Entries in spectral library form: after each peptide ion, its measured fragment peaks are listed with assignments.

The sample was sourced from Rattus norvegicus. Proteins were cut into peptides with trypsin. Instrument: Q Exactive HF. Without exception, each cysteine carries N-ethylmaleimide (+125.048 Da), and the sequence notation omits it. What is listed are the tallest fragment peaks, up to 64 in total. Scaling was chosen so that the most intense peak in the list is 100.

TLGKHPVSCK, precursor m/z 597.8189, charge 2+
84.081 26 Imm-K-17
86.097 9 Imm-L/I
101.071 7
102.055 4
110.071 21 Imm-H
129.066 5
129.102 69 y1-18
130.086 17 y1-17
147.076 11
147.112 29 y1
159.112 6 internal-VS-28
175.071 19
175.119 10
186.123 46 internal-GK
187.107 5 internal-VS
187.144 100 a2
201.123 9
202.082 8
215.139 16 b2
226.118 9
226.154 16
229.117 12
231.124 25
235.118 6 internal-HP
256.129 22
258.144 4
271.104 6
274.138 5
276.157 5
305.171 6
310.176 8
316.178 5
355.198 8
372.224 28
375.167 12 y2
397.207 8
398.195 6 y6^2
400.254 4 b4
462.197 24 y3
490.753 14 y8^2
501.301 48
519.304 29 b5-18
534.267 12
537.314 5 b5
547.290 11 y9^2
555.318 8
580.266 5
581.256 7
588.810 5 precursor-18^2
612.333 6
630.344 7
640.308 6 y5-18
658.321 61 y5
777.375 14 y6-18
778.365 5
793.409 24
795.382 19 y6
802.452 4 b8-18
904.439 7
922.446 24
930.536 5
963.486 4
980.497 31 y8
1021.513 7
Assignment confidence: very strong

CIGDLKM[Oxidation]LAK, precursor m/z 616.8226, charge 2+
86.097 100 Imm-L/I
101.071 10
102.055 11
110.072 11
120.081 30
127.086 8
129.102 64 y1-18
130.086 29 y1-17
136.076 17
143.117 6
147.112 57 y1
155.081 14
157.133 6
173.128 9
175.119 20
183.148 6
185.128 5
185.164 18
199.180 5
200.139 11 y2-18
201.032 5
201.123 14 y2-17
213.157 6
215.138 6
218.149 42 y2
221.127 7
226.117 5
254.149 6
269.095 79
284.124 29
297.089 14
314.152 34 a2
331.239 10
342.147 12 b2
354.113 9
358.141 5
410.200 8
414.271 17 y4-64
415.164 6
446.249 7 y8^2
460.258 5 y4-18
469.136 21
478.268 20 y4
486.201 5 a4
514.196 21 b4
548.299 11
562.293 9
580.291 9
584.823 30 precursor-64^2
585.818 5
594.291 8
599.257 6
606.361 9 y5
627.278 5 b5
655.458 9
710.314 11
719.450 14 y6
827.498 18 y8-64
833.392 5
873.474 5 y8-18
891.494 17 y8
902.418 5 b7
1010.499 6
1074.492 6
Assignment confidence: very strong

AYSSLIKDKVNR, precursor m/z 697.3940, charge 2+
101.071 16
102.055 14
110.071 24
112.086 11 Imm-R-17
120.081 31
128.107 14
129.102 100
136.075 59 Imm-Y
147.112 28
173.091 11
173.129 28 internal-SL-28
175.119 59 y1
178.052 26
183.111 10 internal-SL-18
185.128 11
186.122 27 internal-VN-28
201.122 26 internal-SL
207.112 77 a2
209.128 11
214.117 25 internal-VN
235.106 47 b2
240.134 11
244.164 33
254.149 13
257.161 13
258.144 28
270.142 10
275.170 25
283.142 19
304.127 21 b3-18
322.139 18 b3
341.218 51
373.149 15
376.217 26
391.159 20 b4-18
405.175 15
423.184 16
436.766 11 y7^2
494.258 13 a5
504.240 21 b5-18
516.323 39 y4
522.254 13 b5
536.823 25 y9^2
580.339 55 y10^2
583.316 17
603.313 11
603.818 13
631.349 47 y5
634.331 42
650.320 17
661.870 24 y11^2
679.335 17
688.389 11 precursor-18^2
688.878 22 precursor-17^2
759.447 82 y6
872.532 72 y7
878.457 12 b8
932.478 16
985.606 17 y8
1067.502 17
1072.642 24 y9
1124.581 11
1152.583 17
1159.677 39 y10
Assignment confidence: very strong

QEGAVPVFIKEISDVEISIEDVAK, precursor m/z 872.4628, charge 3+
183.148 29
185.164 25
197.128 44
199.179 21
201.122 26 y2-17
218.149 23 y2
228.134 84 internal-GAV
230.111 26 a2
240.097 22 b2-18
243.134 22
254.149 32
258.108 36 b2
262.149 20
298.102 30 b3-17
332.160 22
341.146 51
341.218 26
344.196 61 internal-PVF
369.137 79 b4-17
435.209 21
440.213 23
485.239 33 b5
534.280 21
561.282 24 y5
646.333 22
663.327 21
760.382 94
761.400 100 y7
762.391 32
772.353 54
810.408 20 b8-18
856.465 23 y8-18
859.457 29
859.976 21
874.485 52 y8
875.466 26
907.422 21
908.430 24
913.501 50
914.490 34
968.014 28 y17^2
968.490 39
1003.522 47 y9
1004.506 21
1020.501 23
1032.036 20
1051.511 20
1066.083 46 y19^2
1066.566 42
1067.548 30
1068.544 53
1167.605 26
1187.106 34
1217.604 22 y11
1260.617 33
1261.155 22
1304.650 57 y12
1311.639 20
1367.704 30
1368.693 32
1418.719 27
1423.706 23
1546.775 34 y14
1674.874 25 y15
Assignment confidence: very strong